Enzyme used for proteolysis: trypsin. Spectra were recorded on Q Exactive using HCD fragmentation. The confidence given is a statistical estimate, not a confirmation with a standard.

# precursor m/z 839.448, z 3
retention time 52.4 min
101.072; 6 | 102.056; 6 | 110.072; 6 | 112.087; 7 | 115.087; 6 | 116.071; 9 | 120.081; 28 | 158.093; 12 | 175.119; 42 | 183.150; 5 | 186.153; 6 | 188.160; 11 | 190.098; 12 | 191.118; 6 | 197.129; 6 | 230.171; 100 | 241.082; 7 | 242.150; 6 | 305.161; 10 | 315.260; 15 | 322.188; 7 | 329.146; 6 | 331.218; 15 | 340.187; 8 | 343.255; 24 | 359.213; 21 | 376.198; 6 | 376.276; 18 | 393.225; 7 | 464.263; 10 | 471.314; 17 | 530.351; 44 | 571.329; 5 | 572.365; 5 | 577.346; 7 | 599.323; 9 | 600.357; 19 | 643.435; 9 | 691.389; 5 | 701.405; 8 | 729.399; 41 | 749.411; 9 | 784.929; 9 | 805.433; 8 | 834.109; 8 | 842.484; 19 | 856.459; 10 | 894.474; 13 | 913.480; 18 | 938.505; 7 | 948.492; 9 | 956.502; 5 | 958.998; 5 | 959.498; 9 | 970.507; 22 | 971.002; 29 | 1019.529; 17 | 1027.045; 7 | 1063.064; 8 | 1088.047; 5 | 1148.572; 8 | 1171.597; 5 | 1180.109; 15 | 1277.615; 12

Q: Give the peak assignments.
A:
230.171 tag ion
175.119 y1
729.399 b4
971.002 b14^2 13C
120.081 imm(F)
343.255 b1
970.507 b14^2
842.484 b5
600.357 b3
913.480 b13^2
471.314 b2
1019.529 y9
315.260 a1
894.474 y15^2
158.093 y1-NH3
1277.615 y11
305.161 y2-NH3
856.459 b12^2
464.263 y4
784.929 b11^2
749.411 b10^2
948.492 y8
959.498 y16^2 13C
701.405 a4
805.433 y7
1148.572 y10
393.225 y3
112.087 imm(R-NH3)
577.346 y5
1027.045 b15^2
322.188 y2
101.072 imm(Q)
102.056 imm(E)
242.150 int(IQ)
329.146 int(AE[Methyl]N)
376.198 y3-NH3
958.998 y16^2
691.389 y6
572.365 a3

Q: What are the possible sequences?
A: [TMT6plex]-LQEEIQLREEAE[Methyl]NNLAAFR
Confidence: high, 90%

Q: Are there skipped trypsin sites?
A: Missed sites: 1, after R8.